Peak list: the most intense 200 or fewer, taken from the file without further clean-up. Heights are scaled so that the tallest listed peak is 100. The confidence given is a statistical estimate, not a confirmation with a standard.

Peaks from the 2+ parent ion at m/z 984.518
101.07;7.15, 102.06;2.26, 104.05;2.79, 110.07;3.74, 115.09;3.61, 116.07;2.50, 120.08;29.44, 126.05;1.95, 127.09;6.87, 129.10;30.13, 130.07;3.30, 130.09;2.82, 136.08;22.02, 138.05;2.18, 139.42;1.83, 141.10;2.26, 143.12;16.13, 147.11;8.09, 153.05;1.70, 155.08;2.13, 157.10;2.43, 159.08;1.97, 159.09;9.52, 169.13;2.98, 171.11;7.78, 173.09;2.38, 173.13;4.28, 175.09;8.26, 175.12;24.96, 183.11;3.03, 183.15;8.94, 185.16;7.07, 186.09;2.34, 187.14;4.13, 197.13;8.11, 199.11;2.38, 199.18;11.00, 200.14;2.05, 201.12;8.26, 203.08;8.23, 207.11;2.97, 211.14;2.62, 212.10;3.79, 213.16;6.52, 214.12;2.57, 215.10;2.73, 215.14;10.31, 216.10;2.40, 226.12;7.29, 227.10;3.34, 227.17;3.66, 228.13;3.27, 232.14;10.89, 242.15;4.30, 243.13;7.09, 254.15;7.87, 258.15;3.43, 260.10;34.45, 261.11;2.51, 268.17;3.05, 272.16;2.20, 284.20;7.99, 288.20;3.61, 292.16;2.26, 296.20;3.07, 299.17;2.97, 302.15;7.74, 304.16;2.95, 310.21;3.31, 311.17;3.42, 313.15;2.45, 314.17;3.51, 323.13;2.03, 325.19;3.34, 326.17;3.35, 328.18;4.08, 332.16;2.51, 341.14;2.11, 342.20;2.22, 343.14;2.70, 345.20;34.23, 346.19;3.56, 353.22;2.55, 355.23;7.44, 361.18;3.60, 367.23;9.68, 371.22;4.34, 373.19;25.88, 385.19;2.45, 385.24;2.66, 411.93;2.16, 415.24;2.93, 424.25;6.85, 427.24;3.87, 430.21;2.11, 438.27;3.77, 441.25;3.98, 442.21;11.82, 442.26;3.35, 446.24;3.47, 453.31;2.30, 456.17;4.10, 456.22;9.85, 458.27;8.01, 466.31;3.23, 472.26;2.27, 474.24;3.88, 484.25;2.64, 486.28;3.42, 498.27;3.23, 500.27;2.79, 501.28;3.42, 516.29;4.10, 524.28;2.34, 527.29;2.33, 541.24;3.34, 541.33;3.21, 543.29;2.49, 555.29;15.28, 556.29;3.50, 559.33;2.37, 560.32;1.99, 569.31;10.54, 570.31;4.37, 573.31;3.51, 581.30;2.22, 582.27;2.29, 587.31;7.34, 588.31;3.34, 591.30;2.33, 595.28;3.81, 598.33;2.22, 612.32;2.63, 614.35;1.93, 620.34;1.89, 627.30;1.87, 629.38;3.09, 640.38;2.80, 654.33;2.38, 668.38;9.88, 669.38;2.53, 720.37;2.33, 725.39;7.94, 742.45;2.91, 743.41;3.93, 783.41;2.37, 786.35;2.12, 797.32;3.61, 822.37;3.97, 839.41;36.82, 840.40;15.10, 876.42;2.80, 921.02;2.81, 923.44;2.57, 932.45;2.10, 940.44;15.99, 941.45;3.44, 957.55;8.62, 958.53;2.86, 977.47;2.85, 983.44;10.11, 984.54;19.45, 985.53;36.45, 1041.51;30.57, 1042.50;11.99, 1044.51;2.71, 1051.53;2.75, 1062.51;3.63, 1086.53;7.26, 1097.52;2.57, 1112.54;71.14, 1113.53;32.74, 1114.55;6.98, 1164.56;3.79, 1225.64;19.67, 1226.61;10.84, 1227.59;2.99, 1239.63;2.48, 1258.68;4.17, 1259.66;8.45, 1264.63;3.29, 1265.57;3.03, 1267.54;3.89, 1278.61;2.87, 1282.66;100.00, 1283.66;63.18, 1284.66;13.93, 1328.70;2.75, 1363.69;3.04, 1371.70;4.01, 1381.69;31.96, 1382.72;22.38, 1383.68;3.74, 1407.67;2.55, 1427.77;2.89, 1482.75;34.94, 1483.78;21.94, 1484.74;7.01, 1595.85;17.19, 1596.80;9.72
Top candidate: AMGILTVGIATTPFSFEGR
P(correct): 99%
Modifications: none
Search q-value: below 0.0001
Stretches of unproven order: A1-M2, P13-F14, S15-F16
Explained peaks: 102.06 imm(E), 104.05 imm(M), 120.08 imm(F), 129.10 int. VG-CO, 143.12 int. GI-CO, 155.08 int. AT-H2O, 157.10 int. VG, 171.11 int. GI, 173.09 int. AT, 173.13 int. TV-CO, 175.09 a_2, 175.12 y_1, 183.11 int. TV-H2O, 187.14 int. LT-CO, 197.13 int. LT-H2O, 199.11 int. TP, 199.18 int. IL-CO, 201.12 int. TV, 203.08 b_2, 215.14 int. LT, 227.17 int. IL, 232.14 y_2, 242.15 int. GIA, 258.15 int. TVG, 260.10 b_3, 261.11 b_3+i, 284.20 int. GIL, 302.15 int. MGI, 332.16 int. PFS, 345.20 a_4, 361.18 y_3, 373.19 b_4, 415.24 int. MGIL, 486.28 b_5, 559.33 a_6, 569.31 b_6-H2O, 570.31 b_6-H2O+i, 587.31 b_6, 588.31 b_6+i, 595.28 y_5, 668.38 b_7-H2O, 669.38 b_7-H2O+i, 725.39 b_8-H2O, 743.41 b_8, 822.37 y_7-NH3, 839.41 y_7, 840.40 y_7+i, 923.44 y_8-NH3, 940.44 y_8, 1041.51 y_9, 1112.54 y_10, 1225.64 y_11, 1264.63 y_12-H2O, 1282.66 y_12, 1283.66 y_12+i, 1284.66 y_12+2i, 1363.69 y_13-H2O, 1381.69 y_13, 1482.75 y_14, 1595.85 y_15

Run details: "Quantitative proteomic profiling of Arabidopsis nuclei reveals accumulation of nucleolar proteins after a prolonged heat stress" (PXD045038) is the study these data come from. The sample comes from Arabidopsis thaliana. Conditions of this sample: strain: Col-0; material: seedling nuclei; time: 15-day-old seedlings; medium: MS medium with 1% sucrose; extract: nuclear protein extract. The digesting enzyme was trypsin. MS used: Q Exactive Plus.